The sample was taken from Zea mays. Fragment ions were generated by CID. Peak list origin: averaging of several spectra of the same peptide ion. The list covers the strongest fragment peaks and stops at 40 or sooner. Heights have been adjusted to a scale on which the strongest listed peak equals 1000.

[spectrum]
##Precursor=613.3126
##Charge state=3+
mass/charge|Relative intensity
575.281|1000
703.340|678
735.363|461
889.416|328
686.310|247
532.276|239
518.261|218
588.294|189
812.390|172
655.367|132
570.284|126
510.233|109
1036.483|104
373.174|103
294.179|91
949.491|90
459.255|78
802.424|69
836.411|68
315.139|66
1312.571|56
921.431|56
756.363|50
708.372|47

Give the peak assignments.
575.28 = y5 | 703.34 = y6 | 735.36 = int PTLFEF | 889.42 = y7 | 686.31 = y6-NH3 | 518.26 = y4 | 588.29 = int PTLFE | 812.39 = y13++ | 655.37 = b6-H2O | 510.23 = y8-NH3++ | 1036.48 = y8 | 373.17 = y3-NH3 | 294.18 = b3-H2O | 949.49 = b8 | 459.26 = int PTLF | 802.42 = b7 | 315.14 = int WQ

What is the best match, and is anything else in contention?
1. LTPTLFEFWQGQQSR: very strong, 99%

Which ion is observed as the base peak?
The m/z 575.281 peak is y5, meaning the last 5 residues (GQQSR), charge 1+.

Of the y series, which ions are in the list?
y4, y5, y6, y7, y8 and y13.

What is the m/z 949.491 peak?
m/z: 949.491 | Ion: b8 | Description: the first 8 residues (LTPTLFEF), charge 1+